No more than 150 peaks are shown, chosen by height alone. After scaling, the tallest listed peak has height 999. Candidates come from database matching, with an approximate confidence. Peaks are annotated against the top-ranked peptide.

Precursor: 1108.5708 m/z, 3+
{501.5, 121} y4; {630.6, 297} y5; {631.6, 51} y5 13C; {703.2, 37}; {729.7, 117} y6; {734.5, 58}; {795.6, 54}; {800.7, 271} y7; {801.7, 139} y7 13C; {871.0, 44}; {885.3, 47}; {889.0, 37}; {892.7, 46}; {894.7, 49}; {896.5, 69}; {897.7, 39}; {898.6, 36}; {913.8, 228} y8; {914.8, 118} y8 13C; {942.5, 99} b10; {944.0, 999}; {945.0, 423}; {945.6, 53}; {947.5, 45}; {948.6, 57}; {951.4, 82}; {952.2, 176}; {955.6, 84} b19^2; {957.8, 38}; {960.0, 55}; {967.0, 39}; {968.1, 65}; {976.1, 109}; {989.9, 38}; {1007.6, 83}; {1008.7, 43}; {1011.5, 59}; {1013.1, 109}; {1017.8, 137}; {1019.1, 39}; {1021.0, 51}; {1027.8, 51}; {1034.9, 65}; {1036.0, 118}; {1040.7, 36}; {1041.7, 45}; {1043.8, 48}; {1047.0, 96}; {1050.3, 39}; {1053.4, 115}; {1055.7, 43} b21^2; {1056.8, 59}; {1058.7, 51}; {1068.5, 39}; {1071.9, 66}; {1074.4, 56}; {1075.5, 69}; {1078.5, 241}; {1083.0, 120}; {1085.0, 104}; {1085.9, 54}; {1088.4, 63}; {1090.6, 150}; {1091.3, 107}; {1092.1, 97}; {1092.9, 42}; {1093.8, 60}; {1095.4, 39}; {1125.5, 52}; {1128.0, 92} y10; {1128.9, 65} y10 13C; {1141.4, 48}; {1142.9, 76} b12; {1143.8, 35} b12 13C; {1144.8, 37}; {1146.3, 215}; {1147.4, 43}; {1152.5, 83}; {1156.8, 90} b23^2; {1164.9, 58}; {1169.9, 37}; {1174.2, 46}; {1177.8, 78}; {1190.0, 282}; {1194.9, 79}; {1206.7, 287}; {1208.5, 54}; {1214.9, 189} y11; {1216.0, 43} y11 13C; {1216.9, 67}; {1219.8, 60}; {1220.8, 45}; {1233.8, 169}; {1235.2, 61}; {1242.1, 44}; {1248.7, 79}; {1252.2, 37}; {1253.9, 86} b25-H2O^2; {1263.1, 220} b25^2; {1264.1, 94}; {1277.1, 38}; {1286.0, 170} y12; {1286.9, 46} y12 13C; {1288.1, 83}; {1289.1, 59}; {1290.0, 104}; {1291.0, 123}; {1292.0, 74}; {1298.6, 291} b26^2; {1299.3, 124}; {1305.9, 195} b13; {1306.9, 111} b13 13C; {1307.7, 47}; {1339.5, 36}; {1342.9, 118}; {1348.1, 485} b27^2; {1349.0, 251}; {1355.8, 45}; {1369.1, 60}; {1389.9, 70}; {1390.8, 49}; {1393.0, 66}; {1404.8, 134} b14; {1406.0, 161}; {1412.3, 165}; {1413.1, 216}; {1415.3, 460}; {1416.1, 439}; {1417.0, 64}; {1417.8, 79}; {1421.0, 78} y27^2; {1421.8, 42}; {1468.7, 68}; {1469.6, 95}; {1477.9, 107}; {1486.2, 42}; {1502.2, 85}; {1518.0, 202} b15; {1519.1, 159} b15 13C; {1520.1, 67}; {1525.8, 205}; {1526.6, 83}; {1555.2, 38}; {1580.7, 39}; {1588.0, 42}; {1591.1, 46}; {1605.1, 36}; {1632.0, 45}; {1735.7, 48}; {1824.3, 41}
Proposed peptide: VAAELGSNSLEAYVISM(ox)ASEASDVLAVELLQK
Reliability: 0.99
Runners-up: none in contention
Mods: oxidation on M17
Calculated mass: 3322.6854 Da
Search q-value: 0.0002
Order not shown by the fragments: V1-L5, G6-L10, E11-A12, S16-S19, L29-K32

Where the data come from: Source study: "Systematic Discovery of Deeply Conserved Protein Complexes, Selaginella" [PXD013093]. Organism: Selaginella moellendorffii. Sample details: run type: fraction series; material: green tissue; extract: native protein extract, size exclusion chromatography; fraction: SEC fraction 05. The enzyme used for digestion was trypsin. The peptides were measured on Orbitrap Fusion Lumos. MS2 resolution: low (0.5 m/z tolerance).